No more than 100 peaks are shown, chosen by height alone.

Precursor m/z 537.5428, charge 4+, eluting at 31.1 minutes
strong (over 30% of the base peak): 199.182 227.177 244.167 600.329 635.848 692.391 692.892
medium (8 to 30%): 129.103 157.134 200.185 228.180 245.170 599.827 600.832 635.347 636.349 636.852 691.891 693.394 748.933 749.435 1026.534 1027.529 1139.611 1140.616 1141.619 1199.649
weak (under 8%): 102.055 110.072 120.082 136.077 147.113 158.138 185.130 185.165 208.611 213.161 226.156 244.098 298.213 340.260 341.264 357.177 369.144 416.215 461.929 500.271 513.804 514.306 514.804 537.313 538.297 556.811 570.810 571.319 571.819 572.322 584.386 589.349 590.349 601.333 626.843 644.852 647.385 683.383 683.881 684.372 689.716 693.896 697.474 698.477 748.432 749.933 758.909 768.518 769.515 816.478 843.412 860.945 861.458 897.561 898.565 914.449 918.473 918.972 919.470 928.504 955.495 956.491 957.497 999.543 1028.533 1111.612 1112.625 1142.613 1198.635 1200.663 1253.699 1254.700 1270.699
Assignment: IVVDGFDLDDKSVDINKVR (very strong)
Modifications: none; Molecular formula: C94H155N25O32; Precursor error: +7.0 ppm; Intensity explained: 35%; Backbone bonds with an ion: 5 of 18; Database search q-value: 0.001; Protein: Glutamine ABC transporter ATP-binding protein (glnQ, A0A4P6HZS7); Location: 64-82
Fragment matches: y12-H2O++ (692.39), y11-H2O++ (635.85), y12-H2O++ iso1 (692.89), y11-H2O++ iso1 (636.35), y12-H2O++ iso2 (693.39), y11-H2O++ iso2 (636.85), b9-H2O (956.49), a2 (185.17), imm. F (120.08), y11-H2O (1270.70), y16++ iso1 (918.97), y13++ (758.91), y12-H2O++ iso3 (693.90), b9-H2O iso1 (957.50), y15++ (860.95), y16++ (918.47), y16++ iso2 (919.47), b2 (213.16), y11++ (644.85)
Likely interfering peptide: LLLAGDEEALRALPK (3+), giving y1 (147.11), b2 (227.18), y2 (244.17), b3 (340.26), y5 (584.39), y6 (697.47), y8 (897.56), y10 (1141.62)

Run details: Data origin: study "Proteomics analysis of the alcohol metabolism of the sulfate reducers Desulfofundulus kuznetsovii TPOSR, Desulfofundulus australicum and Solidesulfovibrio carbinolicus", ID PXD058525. Conditions of this sample: material: cells; genotype: wild type; treatment: electron donor: methanol; dose: 20 mM; medium: sulfate basal medium with cobalt and vitamin B12; time: mid-exponential phase. Digested with trypsin. Fragmentation by HCD; spectra measured on Orbitrap Exploris 480.